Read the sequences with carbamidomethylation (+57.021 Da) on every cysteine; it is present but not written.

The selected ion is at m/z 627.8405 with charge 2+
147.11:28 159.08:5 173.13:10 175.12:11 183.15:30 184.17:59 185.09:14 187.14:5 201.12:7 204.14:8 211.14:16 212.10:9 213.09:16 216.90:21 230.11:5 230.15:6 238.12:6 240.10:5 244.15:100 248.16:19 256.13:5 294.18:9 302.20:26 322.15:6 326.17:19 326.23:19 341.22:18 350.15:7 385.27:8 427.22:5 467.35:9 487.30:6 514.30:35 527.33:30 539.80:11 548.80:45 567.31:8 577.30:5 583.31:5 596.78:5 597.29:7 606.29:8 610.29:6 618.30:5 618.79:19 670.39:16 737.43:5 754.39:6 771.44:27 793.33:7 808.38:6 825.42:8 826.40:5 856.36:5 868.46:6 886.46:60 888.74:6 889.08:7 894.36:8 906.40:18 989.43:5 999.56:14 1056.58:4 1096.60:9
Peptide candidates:
- GTPLDTGVPLER (99%)
Modifications: none | Theoretical neutral mass: 1253.6616 Da | Mass error: +3.9 ppm | Matched intensity: 30% | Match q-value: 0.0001 | Protein match: Pyruvate carboxylase, mitochondrial (PC, Q29RK2) | Residues: 819-830 | Organism: Bos taurus | Measured neutral mass: 1253.666 Da
Fragment assignments: b2 (159.08), y1 (175.12), b3-H2O (238.12), b3 (256.13), internal-PLD (326.17), internal-TPLD (427.22), y4 (514.30), y10-H2O++ (539.80), y10++ (548.80), internal-PLDTGV (583.31), y6 (670.39), y7 (771.44), y8-H2O (868.46), y8 (886.46), y9 (999.56), y10 (1096.60)

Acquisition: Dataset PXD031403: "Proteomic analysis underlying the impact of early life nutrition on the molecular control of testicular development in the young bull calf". The sample was taken from Bos taurus. Recorded for this sample: material: testes parenchyma. Proteins were digested with trypsin. Fragmentation was carried out by HCD, with Q Exactive as the instrument.